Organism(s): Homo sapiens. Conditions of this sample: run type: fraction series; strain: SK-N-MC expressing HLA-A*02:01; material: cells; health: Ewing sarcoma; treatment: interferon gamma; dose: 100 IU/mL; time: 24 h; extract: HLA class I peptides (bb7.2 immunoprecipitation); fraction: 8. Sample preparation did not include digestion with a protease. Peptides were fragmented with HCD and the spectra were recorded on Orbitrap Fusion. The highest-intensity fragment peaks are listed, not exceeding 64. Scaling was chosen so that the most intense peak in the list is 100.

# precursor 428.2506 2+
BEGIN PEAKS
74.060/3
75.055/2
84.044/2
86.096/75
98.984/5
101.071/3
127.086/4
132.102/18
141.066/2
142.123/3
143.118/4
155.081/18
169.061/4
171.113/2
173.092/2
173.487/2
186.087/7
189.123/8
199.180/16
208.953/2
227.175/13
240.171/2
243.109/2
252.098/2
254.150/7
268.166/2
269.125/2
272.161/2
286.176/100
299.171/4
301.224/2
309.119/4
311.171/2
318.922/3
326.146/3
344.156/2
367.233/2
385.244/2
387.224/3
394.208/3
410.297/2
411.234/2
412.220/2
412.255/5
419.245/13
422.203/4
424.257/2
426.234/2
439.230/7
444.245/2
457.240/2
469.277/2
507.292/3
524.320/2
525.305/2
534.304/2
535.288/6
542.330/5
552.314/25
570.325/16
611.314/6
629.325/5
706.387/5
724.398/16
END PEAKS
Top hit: ILGQGTPGL
Confidence: high
Modified residues: none
Organism: Homo sapiens
Neutral mass: 854.487 Da
Order not fixed by the main ion series: G3-Q4
Annotated peaks: 132.102 -> y1+; 189.123 -> y2+; 286.176 -> y3+; 387.224 -> y4+; 444.245 -> y5+; 629.325 -> y7+; 227.175 -> b2+; 412.255 -> b4+; 469.277 -> b5+; 570.325 -> b6+; 724.398 -> b8+; 171.113 -> y2-H2O+; 268.166 -> y3-H2O+; 426.234 -> y5-H2O+; 611.314 -> y7-H2O+; 552.314 -> b6-H2O+; 706.387 -> b8-H2O+; 199.180 -> a2+; 542.330 -> a6+; 419.245 -> prec-H2O++; 127.086 -> internal PG-CO; 155.081 -> internal PG; 186.087 -> internal GQ; 243.109 -> internal GQG; 299.171 -> internal LGQ; 344.156 -> internal GQGT; 74.060 -> imm. T; 84.044 -> imm. Q-NH3; 86.096 -> imm. L/I; 101.071 -> imm. Q